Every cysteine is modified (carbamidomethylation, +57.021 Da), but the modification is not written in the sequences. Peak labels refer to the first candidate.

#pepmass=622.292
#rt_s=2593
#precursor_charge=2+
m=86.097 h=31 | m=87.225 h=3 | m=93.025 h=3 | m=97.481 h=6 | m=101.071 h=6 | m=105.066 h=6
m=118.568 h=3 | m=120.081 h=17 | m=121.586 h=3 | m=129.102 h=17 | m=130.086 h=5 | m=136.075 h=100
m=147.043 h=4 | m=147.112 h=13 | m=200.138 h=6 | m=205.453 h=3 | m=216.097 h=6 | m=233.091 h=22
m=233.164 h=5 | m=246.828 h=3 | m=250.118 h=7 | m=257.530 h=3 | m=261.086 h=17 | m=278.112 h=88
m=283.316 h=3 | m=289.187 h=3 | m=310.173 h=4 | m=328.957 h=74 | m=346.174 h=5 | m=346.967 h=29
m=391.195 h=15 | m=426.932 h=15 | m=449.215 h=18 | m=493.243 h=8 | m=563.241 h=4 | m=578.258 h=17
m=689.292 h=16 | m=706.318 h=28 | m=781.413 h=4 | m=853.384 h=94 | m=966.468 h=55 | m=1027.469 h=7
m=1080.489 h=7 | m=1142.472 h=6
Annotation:
y1 +K: 147.112
y3 +AA: 289.187
y4 +C: 449.215
y5 +E: 578.258
y6 +Q: 706.318
y7 +F: 853.384
y8 +L: 966.468
b2 +YN: 278.112
b3 +L: 391.195
y1-H2O: 129.102
y1-NH3: 130.086
y2-H2O: 200.138
y6-NH3: 689.292
b2-NH3: 261.086
a2: 250.118
imm L/I: 86.097
imm Q: 101.071
imm F: 120.081
imm Y: 136.075
Likeliest peptide: YNLFQECAAK, 99%
Mods: only the fixed ones
Matched intensity: 70%
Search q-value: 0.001
Precursor neutral mass: 1242.569 Da
Stretches of unproven order: Y1-N2

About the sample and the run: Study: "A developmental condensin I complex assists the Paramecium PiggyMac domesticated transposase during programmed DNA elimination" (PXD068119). This one is from Paramecium tetraurelia. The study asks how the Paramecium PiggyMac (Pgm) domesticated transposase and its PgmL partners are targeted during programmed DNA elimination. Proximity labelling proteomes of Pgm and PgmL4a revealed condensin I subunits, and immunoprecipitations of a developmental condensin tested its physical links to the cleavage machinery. The protease here was trypsin. For these measurements the instrument was timsTOF Pro 2.